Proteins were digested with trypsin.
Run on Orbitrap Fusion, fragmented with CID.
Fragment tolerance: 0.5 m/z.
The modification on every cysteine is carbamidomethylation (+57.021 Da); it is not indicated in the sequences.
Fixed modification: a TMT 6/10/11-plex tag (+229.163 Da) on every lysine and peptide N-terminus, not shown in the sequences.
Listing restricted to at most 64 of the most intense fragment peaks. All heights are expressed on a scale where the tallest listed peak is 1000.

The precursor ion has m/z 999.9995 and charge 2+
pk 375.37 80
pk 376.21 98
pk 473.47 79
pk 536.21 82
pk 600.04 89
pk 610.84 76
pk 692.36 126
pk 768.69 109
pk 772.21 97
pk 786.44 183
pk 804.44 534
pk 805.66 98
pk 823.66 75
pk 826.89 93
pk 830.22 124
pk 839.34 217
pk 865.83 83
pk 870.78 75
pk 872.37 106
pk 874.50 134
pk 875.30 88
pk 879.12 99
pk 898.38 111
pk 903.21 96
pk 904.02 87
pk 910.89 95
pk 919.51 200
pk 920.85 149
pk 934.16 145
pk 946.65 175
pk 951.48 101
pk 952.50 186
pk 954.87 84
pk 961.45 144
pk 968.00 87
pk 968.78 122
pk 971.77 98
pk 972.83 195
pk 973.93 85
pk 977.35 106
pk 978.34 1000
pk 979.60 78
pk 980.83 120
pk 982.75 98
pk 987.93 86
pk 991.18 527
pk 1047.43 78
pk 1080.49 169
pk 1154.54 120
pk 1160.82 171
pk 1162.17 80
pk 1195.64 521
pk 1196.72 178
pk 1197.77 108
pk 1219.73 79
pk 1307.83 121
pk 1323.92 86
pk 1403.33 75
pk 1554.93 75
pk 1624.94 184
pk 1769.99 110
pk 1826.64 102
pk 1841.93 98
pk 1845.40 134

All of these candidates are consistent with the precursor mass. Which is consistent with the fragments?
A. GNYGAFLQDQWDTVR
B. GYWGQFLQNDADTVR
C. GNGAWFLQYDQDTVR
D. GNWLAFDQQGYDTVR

A = GNYGAFLQDQWDTVR. Matching the b and y ions to the spectrum gives 13 for A, 4 for B, 2 for C and 2 for D.

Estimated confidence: secure
Fragment annotation:
y3	375.37
y4-NH3	473.47
a3	536.21
b5	692.36
y6-H2O	786.44
y6	804.44
b6	839.34
y7	919.51
b7	952.50
parent-H2O++	991.18
y8	1047.43
b8	1080.49
y9	1160.82
b9	1195.64
b9 isotope	1196.72
y10	1307.83
b10	1323.92
b12	1624.94